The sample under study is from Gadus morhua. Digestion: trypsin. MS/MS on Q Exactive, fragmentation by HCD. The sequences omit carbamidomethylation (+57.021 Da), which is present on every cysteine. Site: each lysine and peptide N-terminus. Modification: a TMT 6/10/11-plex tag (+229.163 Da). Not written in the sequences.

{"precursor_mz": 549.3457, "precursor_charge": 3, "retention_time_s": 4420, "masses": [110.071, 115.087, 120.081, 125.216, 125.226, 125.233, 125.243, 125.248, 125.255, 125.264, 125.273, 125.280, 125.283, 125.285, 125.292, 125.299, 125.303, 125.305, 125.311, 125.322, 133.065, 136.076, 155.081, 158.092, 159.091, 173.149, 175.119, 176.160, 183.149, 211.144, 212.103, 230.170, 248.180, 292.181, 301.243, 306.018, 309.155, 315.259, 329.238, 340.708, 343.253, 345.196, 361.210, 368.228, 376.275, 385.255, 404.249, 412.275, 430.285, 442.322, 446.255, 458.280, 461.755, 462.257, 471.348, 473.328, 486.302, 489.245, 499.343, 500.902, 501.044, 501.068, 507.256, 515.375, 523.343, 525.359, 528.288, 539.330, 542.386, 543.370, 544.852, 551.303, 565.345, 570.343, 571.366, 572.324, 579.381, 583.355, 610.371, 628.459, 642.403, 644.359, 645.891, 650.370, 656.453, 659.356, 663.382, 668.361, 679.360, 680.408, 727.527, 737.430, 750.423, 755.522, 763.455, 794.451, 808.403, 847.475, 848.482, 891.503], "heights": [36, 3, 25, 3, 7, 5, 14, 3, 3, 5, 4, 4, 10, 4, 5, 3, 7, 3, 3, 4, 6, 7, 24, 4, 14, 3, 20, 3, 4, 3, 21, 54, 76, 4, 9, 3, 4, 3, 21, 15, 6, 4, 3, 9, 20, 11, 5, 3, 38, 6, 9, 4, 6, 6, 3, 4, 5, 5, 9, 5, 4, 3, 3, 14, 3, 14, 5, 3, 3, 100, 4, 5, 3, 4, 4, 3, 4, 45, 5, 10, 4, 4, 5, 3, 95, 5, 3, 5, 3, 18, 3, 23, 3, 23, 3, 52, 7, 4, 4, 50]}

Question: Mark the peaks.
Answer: {"175.119": "y1", "385.255": "y3", "486.302": "y4", "583.355": "y5", "292.181": "y5++", "680.408": "y6", "340.708": "y6++", "737.430": "y7", "794.451": "y8", "891.503": "y9", "446.255": "y9++", "329.238": "b1", "430.285": "b2", "543.370": "b3", "656.453": "b4", "755.522": "b5", "158.092": "y1-NH3", "368.228": "y3-NH3", "565.345": "y5-H2O", "663.382": "y6-NH3", "412.275": "b2-H2O", "525.359": "b3-H2O", "301.243": "a1", "515.375": "a3", "628.459": "a4", "727.527": "a5", "155.081": "int PG", "183.149": "int PL-CO", "211.144": "int PL", "212.103": "int PGG", "309.155": "int PGGP", "507.256": "int PGGPPT", "230.170": "intact tag"}

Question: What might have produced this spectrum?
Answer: VTLLVPGGPPTPLR (99%)